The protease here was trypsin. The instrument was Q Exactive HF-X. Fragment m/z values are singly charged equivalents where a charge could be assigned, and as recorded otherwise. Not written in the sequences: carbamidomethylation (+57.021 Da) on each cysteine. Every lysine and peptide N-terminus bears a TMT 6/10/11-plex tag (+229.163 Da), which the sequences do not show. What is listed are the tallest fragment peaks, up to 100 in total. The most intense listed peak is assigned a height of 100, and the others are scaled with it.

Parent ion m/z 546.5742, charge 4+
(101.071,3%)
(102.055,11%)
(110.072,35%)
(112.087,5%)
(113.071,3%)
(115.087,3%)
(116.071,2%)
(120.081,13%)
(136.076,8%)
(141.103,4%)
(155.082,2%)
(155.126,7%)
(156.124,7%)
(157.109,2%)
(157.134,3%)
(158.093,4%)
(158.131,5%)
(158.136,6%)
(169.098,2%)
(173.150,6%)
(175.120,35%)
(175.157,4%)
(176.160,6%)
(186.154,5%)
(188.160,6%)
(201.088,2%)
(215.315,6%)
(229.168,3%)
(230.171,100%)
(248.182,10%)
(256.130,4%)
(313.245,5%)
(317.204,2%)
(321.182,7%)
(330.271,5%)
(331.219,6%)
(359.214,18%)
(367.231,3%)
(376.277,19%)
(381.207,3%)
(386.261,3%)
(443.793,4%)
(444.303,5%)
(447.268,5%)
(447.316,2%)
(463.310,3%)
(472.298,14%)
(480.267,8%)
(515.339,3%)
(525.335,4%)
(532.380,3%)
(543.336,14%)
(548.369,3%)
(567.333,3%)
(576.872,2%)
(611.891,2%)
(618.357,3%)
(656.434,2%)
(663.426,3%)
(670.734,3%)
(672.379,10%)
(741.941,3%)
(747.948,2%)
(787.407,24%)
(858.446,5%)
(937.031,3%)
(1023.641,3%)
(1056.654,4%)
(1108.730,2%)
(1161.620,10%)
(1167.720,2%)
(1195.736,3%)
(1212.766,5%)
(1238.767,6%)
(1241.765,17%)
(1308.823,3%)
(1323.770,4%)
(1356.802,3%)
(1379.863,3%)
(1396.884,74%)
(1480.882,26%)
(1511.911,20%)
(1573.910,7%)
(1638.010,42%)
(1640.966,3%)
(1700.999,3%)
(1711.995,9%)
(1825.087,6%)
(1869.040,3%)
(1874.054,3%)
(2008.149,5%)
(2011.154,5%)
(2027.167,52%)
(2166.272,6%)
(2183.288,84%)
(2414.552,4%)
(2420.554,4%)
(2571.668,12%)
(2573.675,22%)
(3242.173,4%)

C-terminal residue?
R, that is, arginine.

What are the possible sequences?
EIAEN(deam)ALGKHKER
Chance of being right: 0.99
Other candidates: nothing close

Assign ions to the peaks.
175.12 y1, 331.22 y3^2+, 1212.77 y6, 663.43 y7^2+, 1396.88 y8, 1511.91 y9, 1640.97 y10, 1712.00 y11, 1825.09 y12, 359.21 b1, 472.30 b2, 543.34 b3, 672.38 b4, 787.41 b5, 858.45 b6, 157.11 y1-18, 158.09 y1-17, 1195.74 y6-17, 1308.82 y7-17, 1379.86 y8-17, 747.95 y9-17^2+, 444.30 a2, 515.34 a3, 2183.29 precursor, 102.06 imm E, 110.07 imm H, 112.09 imm R-17, 230.17 intact tag

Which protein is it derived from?
Heterogeneous nuclear ribonucleoprotein H3 (HNRNPH3, P31942), residues 68 to 80.

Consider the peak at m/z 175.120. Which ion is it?
Peak m/z 175.120 -> y1: the last residue (R), charge 1+.

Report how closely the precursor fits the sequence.
Compared with the calculated m/z (546.5742), the error amounts to -0.1 ppm.